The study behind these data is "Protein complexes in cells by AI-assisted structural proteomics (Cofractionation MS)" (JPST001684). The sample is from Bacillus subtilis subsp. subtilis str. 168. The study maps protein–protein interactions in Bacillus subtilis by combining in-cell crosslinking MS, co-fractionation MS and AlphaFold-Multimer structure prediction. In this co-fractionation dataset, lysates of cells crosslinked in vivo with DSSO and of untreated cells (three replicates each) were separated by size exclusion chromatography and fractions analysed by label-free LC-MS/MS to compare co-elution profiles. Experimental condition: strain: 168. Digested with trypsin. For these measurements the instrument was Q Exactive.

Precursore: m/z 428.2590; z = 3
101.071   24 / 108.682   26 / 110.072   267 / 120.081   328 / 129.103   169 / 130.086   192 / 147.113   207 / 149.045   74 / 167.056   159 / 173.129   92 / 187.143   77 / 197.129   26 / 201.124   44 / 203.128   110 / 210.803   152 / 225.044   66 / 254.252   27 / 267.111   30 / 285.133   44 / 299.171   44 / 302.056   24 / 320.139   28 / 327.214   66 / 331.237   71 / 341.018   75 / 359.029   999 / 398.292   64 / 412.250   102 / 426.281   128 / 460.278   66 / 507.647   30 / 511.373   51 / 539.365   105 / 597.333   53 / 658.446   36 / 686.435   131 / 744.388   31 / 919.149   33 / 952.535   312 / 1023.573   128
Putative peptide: RGIVLFHEALK (almost certain)
Modified residues: none
Molecular formula: C60H99N17O14
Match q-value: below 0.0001
Organism: Bacillus subtilis
Observed mass: 1281.755 Da
What each peak is: 110.072 imm(H), 120.081 imm(F), 129.103 y1-H2O, 130.086 y1-NH3, 147.113 y1, 267.111 int. HE, 285.133 int. FH, 299.171 y5++, 327.214 b3, 331.237 y3, 412.250 b7++, 426.281 b4, 460.278 y4, 511.373 a5, 539.365 b5, 597.333 y5, 686.435 b6, 952.535 b8, 1023.573 b9